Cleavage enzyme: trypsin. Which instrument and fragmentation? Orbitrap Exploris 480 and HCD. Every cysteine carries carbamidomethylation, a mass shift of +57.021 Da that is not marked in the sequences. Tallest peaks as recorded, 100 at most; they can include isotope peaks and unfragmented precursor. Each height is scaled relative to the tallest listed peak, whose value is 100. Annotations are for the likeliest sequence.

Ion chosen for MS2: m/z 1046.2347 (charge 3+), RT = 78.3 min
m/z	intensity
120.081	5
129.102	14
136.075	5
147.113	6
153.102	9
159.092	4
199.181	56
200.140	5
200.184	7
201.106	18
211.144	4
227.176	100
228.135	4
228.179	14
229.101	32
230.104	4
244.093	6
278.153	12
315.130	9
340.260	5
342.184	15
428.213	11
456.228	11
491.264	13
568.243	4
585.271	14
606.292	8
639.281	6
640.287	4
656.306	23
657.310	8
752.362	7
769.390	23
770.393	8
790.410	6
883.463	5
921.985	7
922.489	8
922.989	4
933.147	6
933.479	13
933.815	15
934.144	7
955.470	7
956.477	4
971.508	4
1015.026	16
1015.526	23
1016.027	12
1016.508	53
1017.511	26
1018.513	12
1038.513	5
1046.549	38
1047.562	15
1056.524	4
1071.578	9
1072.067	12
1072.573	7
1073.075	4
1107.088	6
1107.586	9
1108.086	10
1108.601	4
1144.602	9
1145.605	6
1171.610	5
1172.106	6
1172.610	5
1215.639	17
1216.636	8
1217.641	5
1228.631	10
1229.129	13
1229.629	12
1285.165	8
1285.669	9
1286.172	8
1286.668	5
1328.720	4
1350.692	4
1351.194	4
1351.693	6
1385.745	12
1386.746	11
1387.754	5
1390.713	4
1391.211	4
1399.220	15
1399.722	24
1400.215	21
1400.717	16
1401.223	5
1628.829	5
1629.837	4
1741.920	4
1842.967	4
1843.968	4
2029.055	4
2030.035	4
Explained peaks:
y1 147.11
y2 278.15
y4 491.26
y5 606.29
y7 790.41
y9 1016.51
y10 1144.60
y11 1215.64
y12 1328.72
y13 1385.75
y15 1628.83
y16 1741.92
y17 1842.97
y17 2+ 921.99
y18 2029.06
y18 2+ 1015.03
y19 2+ 1071.58
y20 2+ 1107.09
y21 2+ 1171.61
y22 2+ 1228.63
y23 2+ 1285.17
y24 2+ 1350.69
y25 2+ 1399.22
y25 3+ 933.15
b2 227.18
b3 340.26
y1-H2O 129.10
y25-NH3 2+ 1390.71
a2 199.18
int(AK) 200.14
int(PM-CO) 201.11
int(IP) 211.14
int(IN) 228.14
int(PM) 229.10
int(NE) 244.09
int(NEA) 315.13
int(IPM) 342.18
int(INEA) 428.21
int(PMIN) 456.23
int(PMINE) 585.27
int(PMINEA) 656.31
imm(W) 159.09
a2 M+1 200.18
b2 M+1 228.18
int(PM) M+1 230.10
int(PMINEA) M+1 657.31
y17 2+ M+1 922.49
y17 2+ M+2 922.99
y25 3+ M+1 933.48
y25 3+ M+2 933.82
y25 3+ M+3 934.14
y18 2+ M+1 1015.53
y18 2+ M+2 1016.03
y9 M+1 1017.51
y9 M+2 1018.51
y20 2+ M+1 1107.59
y20 2+ M+2 1108.09
y10 M+1 1145.61
y21 2+ M+1 1172.11
y21 2+ M+2 1172.61
y11 M+1 1216.64
y11 M+2 1217.64
y22 2+ M+1 1229.13
y22 2+ M+2 1229.63
y23 2+ M+1 1285.67
y23 2+ M+2 1286.17
y23 2+ M+3 1286.67
y24 2+ M+1 1351.19
y24 2+ M+2 1351.69
y13 M+1 1386.75
y13 M+2 1387.75
y25-NH3 2+ M+1 1391.21
y25 2+ M+1 1399.72
y25 2+ M+2 1400.22
y25 2+ M+3 1400.72
y15 M+1 1629.84
y17 M+1 1843.97
Top candidate: ILIPMINEAIWTLNEGIAKPEAIDNVMK (prob. 99%)
Chemical formula: C142H234N34O41S2 | Monoisotopic mass: 3135.6712 Da | Error: +3.5 ppm | Order not fixed by the main ion series: N14-E15, P20-E21, A22-I23, N25-V26